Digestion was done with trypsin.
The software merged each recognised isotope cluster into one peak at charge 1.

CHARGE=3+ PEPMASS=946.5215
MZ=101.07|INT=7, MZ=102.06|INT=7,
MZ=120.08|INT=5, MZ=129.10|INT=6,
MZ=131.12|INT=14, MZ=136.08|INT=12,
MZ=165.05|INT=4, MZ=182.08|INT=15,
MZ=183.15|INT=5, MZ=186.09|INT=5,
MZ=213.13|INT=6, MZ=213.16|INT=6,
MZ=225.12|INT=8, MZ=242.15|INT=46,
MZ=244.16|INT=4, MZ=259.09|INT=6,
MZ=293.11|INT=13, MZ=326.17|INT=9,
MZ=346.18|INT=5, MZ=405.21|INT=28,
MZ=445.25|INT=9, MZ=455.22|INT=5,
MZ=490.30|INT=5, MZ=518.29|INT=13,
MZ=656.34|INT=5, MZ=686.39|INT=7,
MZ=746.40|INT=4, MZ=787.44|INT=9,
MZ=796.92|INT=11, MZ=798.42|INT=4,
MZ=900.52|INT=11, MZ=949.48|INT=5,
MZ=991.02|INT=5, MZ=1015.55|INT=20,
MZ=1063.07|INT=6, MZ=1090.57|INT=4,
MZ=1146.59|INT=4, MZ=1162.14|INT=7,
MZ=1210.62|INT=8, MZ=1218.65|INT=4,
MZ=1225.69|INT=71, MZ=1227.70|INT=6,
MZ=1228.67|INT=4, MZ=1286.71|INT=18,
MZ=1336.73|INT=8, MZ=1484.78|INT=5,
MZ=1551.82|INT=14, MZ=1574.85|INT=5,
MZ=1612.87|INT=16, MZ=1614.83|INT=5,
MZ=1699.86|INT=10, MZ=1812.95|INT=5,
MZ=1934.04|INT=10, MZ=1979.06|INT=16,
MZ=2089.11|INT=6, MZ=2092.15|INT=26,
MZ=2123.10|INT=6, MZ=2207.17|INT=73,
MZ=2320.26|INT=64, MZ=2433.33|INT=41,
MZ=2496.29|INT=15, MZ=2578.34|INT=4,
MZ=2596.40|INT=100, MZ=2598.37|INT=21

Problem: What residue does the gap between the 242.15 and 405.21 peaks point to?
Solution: The gap amounts to 163.06; the matching residue is tyrosine (Y) at residue mass 163.06.

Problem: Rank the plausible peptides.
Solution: LQYLIDLGRVDPTQPIDLTQLVNGR
Confidence: confident, 99%

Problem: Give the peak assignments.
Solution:
- 101.07: imm Q
- 136.08: imm Y
- 213.16: LV internal
- 225.12: b_2-NH3
- 242.15: b_2
- 346.18: y_3
- 405.21: b_3
- 445.25: y_4
- 490.30: a_4
- 518.29: b_4
- 686.39: y_6
- 746.40: b_6
- 787.44: y_7
- 798.42: b_14-NH3++
- 900.52: y_8
- 1015.55: y_9
- 1225.69: y_11
- 1286.71: b_11
- 1336.73: y_12-NH3
- 1612.87: b_14
- 1979.06: y_18
- 2092.15: y_19
- 2207.17: y_20
- 2320.26: y_21
- 2433.33: y_22
- 2596.40: y_23